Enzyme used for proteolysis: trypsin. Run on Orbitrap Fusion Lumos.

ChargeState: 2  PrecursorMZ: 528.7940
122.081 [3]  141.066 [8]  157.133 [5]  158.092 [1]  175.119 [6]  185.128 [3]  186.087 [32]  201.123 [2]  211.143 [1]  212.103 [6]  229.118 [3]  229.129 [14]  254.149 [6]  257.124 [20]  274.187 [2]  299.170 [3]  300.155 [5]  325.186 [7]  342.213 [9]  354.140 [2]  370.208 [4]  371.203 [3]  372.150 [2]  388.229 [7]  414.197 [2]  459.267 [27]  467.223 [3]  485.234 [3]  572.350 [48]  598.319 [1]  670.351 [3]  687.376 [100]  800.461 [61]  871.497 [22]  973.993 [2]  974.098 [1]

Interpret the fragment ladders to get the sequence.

The precursor's neutral mass is 1055.573 Da, given m/z 528.7940 and charge 2+.

Starting from water plus a proton (19.018), the y series reads from the C-terminus:
y1 175.119: +156.101 = R
y2 274.187: +99.068 = V
y3 388.229: +114.042 = N
y4 459.267: +71.038 = A
y5 572.350: +113.083 = L/I
y6 687.376: +115.026 = D
y7 800.461: +113.085 = L/I
y8 871.497: +71.036 = A
Gap between the last y ion and the whole peptide (MH+): 185.08 = a mass that would fit A + N, or G + Q

b ladder, read from the N-terminal end, beginning with a proton (1.007):
b? 186.087: +185.080 = a mass that would fit A + N, or G + Q
b? 257.124: +71.037 = A
b? 370.208: +113.084 = L/I
b? 485.234: +115.026 = D
b? 598.319: +113.085 = L/I

So far the sequence reads [gap 185.080]ALDLANVR, with masses in place of the unread parts. L is written for L/I.

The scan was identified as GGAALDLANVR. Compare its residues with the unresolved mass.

185.080 Da is GGA, whose residues add up to 185.080.
Whole peptide: calculated 1055.572 Da, measured 1055.573.

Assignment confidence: 0.99
Peak assignments: int. AL-CO at 157.133, a3 at 158.092, y1 at 175.119, int. AL at 185.128, b3 at 186.087, int. LD-CO at 201.123, int. LD at 229.118, a4 at 229.129, b4 at 257.124, y2 at 274.187, int. LAN at 299.170, int. ALD at 300.155, a5 at 342.213, b5 at 370.208, y3-NH3 at 371.203, y3 at 388.229, int. DLAN at 414.197, y4 at 459.267, b6-H2O at 467.223, b6 at 485.234, y5 at 572.350, b7 at 598.319, y6-NH3 at 670.351, y6 at 687.376, y7 at 800.461, y8 at 871.497